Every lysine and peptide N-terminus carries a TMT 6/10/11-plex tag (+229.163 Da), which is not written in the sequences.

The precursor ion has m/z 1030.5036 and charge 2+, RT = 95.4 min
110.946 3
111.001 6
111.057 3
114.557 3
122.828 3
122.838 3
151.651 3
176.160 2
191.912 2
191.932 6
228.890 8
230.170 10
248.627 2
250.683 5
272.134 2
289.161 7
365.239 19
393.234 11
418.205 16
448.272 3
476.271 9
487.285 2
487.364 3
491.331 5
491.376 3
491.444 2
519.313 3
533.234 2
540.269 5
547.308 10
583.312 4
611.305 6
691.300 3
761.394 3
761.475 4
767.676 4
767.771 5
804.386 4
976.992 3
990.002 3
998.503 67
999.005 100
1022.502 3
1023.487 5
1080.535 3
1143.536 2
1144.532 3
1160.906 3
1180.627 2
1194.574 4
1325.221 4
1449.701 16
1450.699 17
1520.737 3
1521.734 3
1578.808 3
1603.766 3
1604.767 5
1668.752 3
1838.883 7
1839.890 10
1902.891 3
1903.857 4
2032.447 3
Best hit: YM[+15.9949]APGTGGYILGTDEGGR
ID confidence: 99%
Formula: C86[13C]4H139N22[15N]O30S; Monoisotopic mass: 2058.9883 Da; Mass error: +2.1 ppm; Matched intensity: 71%; Cleavages seen: 11 of 17; From protein: ABC transporter permease (BWR10_07805, A0A0J6WUH4); Location: 70-87; Order not shown by the fragments: P4-T6, G12-T13, G16-R18
Fragment ions: 999.005 -> precursor-CH4SO++ isotope, 998.503 -> precursor-CH4SO++, 365.239 -> a1, 1450.699 -> y15 isotope, 418.205 -> y4, 1449.701 -> y15, 393.234 -> b1, 230.170 -> cleaved tag, 547.308 -> b3-CH4SO, 476.271 -> b2-CH4SO, 289.161 -> y3, 611.305 -> b3, 540.269 -> b2, 1604.767 -> y17-CH4SO isotope, 583.312 -> a3, 1194.574 -> y12, 804.386 -> y8, 1603.766 -> y17-CH4SO, 1521.734 -> y16 isotope, 691.300 -> y7, 1144.532 -> b9 isotope, 1080.535 -> y10, 1578.808 -> b14-CH4SO, 1520.737 -> y16, 1143.536 -> b9, 533.234 -> y5, 272.134 -> y3-NH3

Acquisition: Species of origin: Lacticaseibacillus rhamnosus. Sample conditions: strain: BS-Pro-8 (KCTC 15876BP); material: bacterial vesicles (extracellular vesicles and cell-derived vesicles, pooled); method: TMT 6-plex, nano-LC C18, Orbitrap Exploris 480; tmt channels: extracellular vesicles and cell-derived vesicles. Protein digestion was performed with trypsin. Tandem mass spectra were obtained by HCD.